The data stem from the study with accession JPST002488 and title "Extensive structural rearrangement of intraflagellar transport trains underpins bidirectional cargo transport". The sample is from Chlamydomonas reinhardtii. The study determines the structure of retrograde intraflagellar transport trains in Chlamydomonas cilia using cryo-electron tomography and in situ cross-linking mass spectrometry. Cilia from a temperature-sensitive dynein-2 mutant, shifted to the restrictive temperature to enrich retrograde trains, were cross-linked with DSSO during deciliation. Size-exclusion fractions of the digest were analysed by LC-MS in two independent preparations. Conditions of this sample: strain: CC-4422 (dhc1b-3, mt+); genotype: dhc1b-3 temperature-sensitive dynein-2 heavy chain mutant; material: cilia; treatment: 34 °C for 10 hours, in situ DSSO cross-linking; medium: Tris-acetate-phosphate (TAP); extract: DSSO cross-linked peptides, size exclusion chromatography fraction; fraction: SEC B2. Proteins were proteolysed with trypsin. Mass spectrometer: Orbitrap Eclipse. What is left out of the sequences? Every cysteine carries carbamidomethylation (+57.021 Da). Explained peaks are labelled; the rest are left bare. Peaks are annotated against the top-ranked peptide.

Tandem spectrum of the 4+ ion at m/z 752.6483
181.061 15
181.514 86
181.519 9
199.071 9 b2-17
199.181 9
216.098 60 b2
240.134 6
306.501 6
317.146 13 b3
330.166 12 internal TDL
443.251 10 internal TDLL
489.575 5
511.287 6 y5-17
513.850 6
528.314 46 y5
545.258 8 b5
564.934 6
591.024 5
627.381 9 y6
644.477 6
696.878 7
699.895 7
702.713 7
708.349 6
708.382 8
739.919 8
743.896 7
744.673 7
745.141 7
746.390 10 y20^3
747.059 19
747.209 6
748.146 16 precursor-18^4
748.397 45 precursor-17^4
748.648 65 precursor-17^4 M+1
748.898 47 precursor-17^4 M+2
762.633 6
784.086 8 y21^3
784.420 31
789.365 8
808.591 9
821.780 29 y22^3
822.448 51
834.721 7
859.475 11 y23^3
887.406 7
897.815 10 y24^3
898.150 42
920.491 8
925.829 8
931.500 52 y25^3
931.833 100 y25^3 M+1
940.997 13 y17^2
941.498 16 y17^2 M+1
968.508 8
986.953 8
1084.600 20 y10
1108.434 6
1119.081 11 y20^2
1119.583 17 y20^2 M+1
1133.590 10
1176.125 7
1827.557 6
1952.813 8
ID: SQTDLLIDQLHEAFAQLAEEKVPGINK, probability 90%
Chemical formula: C133H215N35O44; Share of listed intensity explained: 57%; Cleavages seen: 10 of 26; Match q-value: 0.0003; Measured neutral mass: 3006.564 Da; Order taken from the database: S1-Q2, D8-L10, H11-L17, A18-K21, P23-K27